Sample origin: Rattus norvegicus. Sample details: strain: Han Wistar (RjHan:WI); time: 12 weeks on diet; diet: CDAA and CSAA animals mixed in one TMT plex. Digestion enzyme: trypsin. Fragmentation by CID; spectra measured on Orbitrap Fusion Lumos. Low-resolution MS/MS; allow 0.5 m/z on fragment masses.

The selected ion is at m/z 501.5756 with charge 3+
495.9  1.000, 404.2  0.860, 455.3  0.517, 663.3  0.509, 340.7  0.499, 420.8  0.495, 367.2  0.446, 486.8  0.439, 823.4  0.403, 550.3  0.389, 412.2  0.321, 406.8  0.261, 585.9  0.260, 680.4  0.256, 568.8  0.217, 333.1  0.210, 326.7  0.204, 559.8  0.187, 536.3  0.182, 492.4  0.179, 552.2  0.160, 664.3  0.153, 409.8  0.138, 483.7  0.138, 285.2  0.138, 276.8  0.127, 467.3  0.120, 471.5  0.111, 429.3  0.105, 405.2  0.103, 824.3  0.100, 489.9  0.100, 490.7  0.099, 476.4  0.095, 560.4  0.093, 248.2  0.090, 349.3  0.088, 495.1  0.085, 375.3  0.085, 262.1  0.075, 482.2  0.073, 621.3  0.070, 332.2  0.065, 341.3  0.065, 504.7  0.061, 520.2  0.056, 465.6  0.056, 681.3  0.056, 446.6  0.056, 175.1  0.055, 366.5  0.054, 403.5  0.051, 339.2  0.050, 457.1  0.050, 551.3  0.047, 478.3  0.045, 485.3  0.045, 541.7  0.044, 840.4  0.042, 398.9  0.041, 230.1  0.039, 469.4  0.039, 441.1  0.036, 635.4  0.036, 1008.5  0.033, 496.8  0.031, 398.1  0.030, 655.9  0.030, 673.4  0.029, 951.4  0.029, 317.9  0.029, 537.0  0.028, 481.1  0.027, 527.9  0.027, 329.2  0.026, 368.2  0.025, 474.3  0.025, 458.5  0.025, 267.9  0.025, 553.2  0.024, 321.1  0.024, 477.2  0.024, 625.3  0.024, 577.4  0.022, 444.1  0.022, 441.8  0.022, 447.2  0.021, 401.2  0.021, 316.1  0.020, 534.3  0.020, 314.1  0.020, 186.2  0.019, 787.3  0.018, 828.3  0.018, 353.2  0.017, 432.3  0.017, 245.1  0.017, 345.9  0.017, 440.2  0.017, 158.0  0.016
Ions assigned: 175.1 [y(1)], 262.1 [y(2)], 333.1 [y(3)], 404.2 [y(4)], 663.3 [y(6)], 332.2 [y(6)++], 823.4 [y(7)], 412.2 [y(7)++], 951.4 [y(8)], 476.4 [y(8)++], 1008.5 [y(9)], 504.7 [y(9)++], 568.8 [y(10)++], 367.2 [b(1)], 495.1 [b(2)], 248.2 [b(2)++], 552.2 [b(3)], 276.8 [b(3)++], 680.4 [b(4)], 340.7 [b(4)++], 840.4 [b(5)], 420.8 [b(5)++], 550.3 [b(7)++], 585.9 [b(8)++], 621.3 [b(9)++], 316.1 [y(3)-NH3], 485.3 [y(5)-H2O], 559.8 [y(10)-H2O++], 478.3 [b(2)-NH3], 534.3 [b(3)-H2O], 339.2 [a(1)], 467.3 [a(2) or y(8)-H2O++], 368.2 [b(1) iso1], 405.2 [y(4) iso1], 553.2 [b(3) iso1], 664.3 [y(6) iso1], 681.3 [b(4) iso1], 824.3 [y(7) iso1]
Rank 1: [TMT6plex]-HQGQC[Carbamidomethyl]C[Carbamidomethyl]VAASR [99%]
Modifications: a TMT 6/10/11-plex tag on the N-terminus, carbamidomethylation on C5 and carbamidomethylation on C6 | Calculated monoisotopic mass: 1501.7081 Da | Share of listed intensity explained: 56% | Backbone bonds with an ion: 9 of 10 | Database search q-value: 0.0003 | Taxon: Rattus norvegicus | Observed mass: 1501.705 Da | Cleavage: one end was not made by the enzyme